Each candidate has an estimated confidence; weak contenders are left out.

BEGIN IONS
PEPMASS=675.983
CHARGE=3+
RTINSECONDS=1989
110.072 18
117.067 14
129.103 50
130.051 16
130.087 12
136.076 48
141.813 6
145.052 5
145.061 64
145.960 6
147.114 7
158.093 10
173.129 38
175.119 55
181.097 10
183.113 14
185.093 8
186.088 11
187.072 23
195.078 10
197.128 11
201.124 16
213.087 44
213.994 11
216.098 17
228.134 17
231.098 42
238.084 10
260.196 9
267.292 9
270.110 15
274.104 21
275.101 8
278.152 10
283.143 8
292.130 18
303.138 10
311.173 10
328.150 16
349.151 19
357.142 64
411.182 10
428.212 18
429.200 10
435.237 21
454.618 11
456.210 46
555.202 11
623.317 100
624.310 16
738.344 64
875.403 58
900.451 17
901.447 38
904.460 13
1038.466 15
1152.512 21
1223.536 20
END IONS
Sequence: SGETVINTANYHDTSPYR with an M+1 precursor
Match confidence: probable
Formula: C86H129N25O32 | Monoisotopic mass: 2023.9235 Da | Share of listed intensity explained: 68% | Neutral mass: 2024.927 Da (M+1 peak) | Stretches of unproven order: S1-G2, T4-A9, T14-S15, P16-Y17
What each peak is: 110.072 (imm. H); 117.067 (a2); 136.076 (imm. Y); 145.061 (b2); 158.093 (y1-NH3); 173.129 (int. TV-CO); 175.119 (y1); 183.113 (int. TV-H2O); 185.093 (int. SP); 186.088 (int. AN); 187.072 (int. GE); 201.124 (int. TV); 213.087 (int. ET-H2O); 216.098 (int. NT); 228.134 (int. IN); 231.098 (int. ET); 274.104 (b3); 349.151 (int. ANY); 357.142 (b4-H2O); 429.200 (y7-H2O++); 435.237 (y3); 456.210 (b5-H2O); 623.317 (y5); 738.344 (y6); 875.403 (y7); 1038.466 (y8); 1152.512 (y9)

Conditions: Derived from Homo sapiens. The proteins had been digested by trypsin. Note that fragmentation was by HCD.